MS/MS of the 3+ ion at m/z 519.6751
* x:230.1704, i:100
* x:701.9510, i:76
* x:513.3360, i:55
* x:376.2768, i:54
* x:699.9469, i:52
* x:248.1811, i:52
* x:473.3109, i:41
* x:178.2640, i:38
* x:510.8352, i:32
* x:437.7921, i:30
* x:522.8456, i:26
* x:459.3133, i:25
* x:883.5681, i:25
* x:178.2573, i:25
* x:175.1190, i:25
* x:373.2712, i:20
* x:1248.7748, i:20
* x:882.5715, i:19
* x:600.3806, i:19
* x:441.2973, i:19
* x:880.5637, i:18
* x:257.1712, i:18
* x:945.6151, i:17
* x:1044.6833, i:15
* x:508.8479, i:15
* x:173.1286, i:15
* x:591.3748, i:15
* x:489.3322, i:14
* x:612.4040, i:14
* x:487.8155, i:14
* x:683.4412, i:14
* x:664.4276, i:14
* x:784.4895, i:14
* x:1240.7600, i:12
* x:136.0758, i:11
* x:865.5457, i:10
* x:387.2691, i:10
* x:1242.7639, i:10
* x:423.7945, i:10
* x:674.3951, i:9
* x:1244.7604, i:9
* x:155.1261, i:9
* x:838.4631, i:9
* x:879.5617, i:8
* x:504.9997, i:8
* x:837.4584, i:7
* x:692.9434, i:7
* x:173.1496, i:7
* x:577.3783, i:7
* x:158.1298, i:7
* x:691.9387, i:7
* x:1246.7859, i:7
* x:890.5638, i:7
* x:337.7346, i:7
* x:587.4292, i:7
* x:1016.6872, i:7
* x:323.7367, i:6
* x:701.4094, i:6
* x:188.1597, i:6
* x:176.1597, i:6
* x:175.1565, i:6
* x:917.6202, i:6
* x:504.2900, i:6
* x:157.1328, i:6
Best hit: [+229.1629]-SK[+229.1629]VTAVHK[+229.1629] 99%
Mods: a TMT 6/10/11-plex tag on the N-terminus, a TMT 6/10/11-plex tag on K2 and a TMT 6/10/11-plex tag on K8 | Calculated monoisotopic mass: 1556.0018 Da | Error: +1.0 ppm | Share of listed intensity explained: 38% | Taxon: Cricetulus griseus | Observed mass: 1556.003 Da
Fragment assignments:
ion	m/z
intact tag	230.1704
y2++	257.1712
b2++	337.7346
y1	376.2768
b3++	387.2691
b4++	437.7921
b5++	473.3109
y2	513.3360
b6++	522.8456
b7++	591.3748
y3	612.4040
y4	683.4412
y5	784.4895
y6-H2O	865.5457
a5	917.6202
b5	945.6151
a6	1016.6872
b6	1044.6833

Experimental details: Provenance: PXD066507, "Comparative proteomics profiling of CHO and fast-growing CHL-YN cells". The origin of the sample is Cricetulus griseus. Sample details: tmt channels: CHO-K1-IgG cells, CHL-YN-IgG cells, lung tissue (triplicates); fraction: 24. For digestion, trypsin was used. Acquisition: HCD on Orbitrap Fusion Lumos.